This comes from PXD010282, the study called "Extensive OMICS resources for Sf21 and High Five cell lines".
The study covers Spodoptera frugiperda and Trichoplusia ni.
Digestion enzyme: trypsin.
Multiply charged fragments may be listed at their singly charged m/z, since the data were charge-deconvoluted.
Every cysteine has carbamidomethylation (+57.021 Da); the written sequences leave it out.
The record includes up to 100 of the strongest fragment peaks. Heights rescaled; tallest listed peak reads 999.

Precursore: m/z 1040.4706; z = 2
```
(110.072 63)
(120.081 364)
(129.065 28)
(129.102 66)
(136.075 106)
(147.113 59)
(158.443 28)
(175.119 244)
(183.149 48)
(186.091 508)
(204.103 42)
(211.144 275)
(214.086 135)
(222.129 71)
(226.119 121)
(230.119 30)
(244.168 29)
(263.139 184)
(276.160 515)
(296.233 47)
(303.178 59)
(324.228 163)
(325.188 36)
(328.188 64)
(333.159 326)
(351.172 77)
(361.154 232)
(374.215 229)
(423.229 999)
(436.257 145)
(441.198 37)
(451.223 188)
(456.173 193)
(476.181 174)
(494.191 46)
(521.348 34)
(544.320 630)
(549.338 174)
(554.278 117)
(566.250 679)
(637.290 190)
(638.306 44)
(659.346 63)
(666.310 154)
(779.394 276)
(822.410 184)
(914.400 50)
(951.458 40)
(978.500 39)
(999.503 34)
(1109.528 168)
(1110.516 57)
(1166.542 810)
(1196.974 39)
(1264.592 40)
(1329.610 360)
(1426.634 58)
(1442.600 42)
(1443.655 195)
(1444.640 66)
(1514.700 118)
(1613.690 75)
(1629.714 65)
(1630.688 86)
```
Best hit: [Formyl]-KFFDANYGGTEYDAVAQR, very low, 20% / K[Formyl]FFDANYGGTEYDAVAQR, very low, 15%
Localization is not certain.
Peak annotations, taking the likeliest candidate: 120.081 is Imm-F; 129.102 is a1; 136.075 is Imm-Y; 175.119 is y1; 303.178 is y2; 374.215 is y3; 544.320 is y5; 637.290 is b5; 659.346 is y6; 822.410 is y7; 914.400 is b7; 951.458 is y8; 1109.528 is y10; 1166.542 is y11; 1329.610 is y12; 1426.634 is y13-NH3; 1443.655 is y13; 1514.700 is y14; 1629.714 is y15